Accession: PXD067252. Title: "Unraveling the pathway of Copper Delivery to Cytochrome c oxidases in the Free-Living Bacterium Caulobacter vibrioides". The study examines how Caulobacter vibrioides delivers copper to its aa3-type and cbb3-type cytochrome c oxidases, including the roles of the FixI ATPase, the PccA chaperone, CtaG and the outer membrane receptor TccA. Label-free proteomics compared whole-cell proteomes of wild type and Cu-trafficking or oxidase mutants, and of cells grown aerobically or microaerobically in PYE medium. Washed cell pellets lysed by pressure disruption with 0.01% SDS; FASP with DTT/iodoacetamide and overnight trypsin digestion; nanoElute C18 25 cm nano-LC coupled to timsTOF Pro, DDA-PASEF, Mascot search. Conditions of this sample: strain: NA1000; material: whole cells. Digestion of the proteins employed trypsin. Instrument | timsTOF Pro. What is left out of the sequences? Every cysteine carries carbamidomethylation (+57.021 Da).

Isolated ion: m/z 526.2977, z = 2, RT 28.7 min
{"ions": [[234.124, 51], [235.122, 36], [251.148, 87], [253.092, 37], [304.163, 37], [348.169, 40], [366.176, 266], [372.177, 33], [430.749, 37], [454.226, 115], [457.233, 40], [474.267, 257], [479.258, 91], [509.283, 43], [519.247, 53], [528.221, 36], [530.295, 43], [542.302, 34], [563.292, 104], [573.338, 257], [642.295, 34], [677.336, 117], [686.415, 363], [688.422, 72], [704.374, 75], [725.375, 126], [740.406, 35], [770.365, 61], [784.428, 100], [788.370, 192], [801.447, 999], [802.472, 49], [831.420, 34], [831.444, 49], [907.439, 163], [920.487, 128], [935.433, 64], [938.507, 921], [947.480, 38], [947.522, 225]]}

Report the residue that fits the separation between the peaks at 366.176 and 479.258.
The interval measures 113.082 and matches leucine or isoleucine (L/I), residue mass 113.084.

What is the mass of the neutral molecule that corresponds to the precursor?
Result 1050.581 Da; calc: (m/z − 1.00728) × 2.

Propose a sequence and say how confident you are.
- IHDLVGIER, probability 99%

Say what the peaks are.
- y2 +ER, 304.163
- y4 +GI, 474.267
- y5 +V, 573.338
- y6 +L, 686.415
- y7 +D, 801.447
- y8 +H, 938.507
- b2 +IH, 251.148
- b3 +D, 366.176
- b4 +L, 479.258
- y4-NH3, 457.233
- y7-NH3, 784.428
- y8-H2O, 920.487
- b3-H2O, 348.169
- int. HD, 253.092